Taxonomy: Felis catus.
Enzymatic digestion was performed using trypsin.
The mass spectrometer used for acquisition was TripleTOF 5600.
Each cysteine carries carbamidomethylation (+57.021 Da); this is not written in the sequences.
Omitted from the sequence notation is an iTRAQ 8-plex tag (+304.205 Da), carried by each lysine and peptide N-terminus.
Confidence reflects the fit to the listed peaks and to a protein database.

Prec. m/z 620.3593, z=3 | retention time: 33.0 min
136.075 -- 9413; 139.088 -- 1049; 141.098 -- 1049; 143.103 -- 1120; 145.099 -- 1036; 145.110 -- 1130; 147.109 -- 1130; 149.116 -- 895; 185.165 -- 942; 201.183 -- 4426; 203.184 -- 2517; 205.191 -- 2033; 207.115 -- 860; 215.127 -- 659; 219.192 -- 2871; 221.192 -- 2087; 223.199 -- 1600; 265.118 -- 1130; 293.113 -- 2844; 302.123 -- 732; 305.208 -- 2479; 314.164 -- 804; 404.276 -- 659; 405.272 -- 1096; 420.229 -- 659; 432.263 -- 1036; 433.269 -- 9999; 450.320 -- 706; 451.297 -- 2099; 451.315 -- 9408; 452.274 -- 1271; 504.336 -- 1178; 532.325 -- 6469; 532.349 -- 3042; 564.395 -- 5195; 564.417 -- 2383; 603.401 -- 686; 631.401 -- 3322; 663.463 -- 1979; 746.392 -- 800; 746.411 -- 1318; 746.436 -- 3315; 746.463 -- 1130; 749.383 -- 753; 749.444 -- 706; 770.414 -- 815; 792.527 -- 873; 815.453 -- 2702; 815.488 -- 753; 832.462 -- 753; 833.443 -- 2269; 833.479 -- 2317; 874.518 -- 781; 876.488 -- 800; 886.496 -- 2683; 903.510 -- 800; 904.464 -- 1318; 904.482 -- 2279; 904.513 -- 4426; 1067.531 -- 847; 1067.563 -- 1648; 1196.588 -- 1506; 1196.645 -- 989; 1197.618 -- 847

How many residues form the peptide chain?
Its length is 11 residues.

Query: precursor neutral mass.
Neutral mass = 3 × (m/z − 1.00728) = 1858.056 Da.

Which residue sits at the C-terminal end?
Lysine, symbol K.

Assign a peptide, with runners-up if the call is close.
QVVDSAYEVIK, 99%

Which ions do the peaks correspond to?
y1 = 451.32, y2 = 564.40, y3 = 663.46, y4 = 792.53, b1 = 433.27, b2 = 532.35, b3 = 631.40, b4 = 746.44, b5 = 833.48, b6 = 904.51, b7 = 1067.56, b8 = 1196.59, b5-H2O = 815.45, b6-H2O = 886.50, a1 = 405.27, a2 = 504.34, a3 = 603.40, int(YE-CO) = 265.12, int(YE) = 293.11, immonium Y = 136.08

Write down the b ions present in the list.
b1, b2, b3, b4, b5, b6, b7 and b8.

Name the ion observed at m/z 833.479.
m/z 833.479 is labelled b5, which refers to the first 5 residues (QVVDS), charge 1+.

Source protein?
L-lactate dehydrogenase (LDHA, A0ABI7YCM0), residues 262 to 272.

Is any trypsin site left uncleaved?
There are none.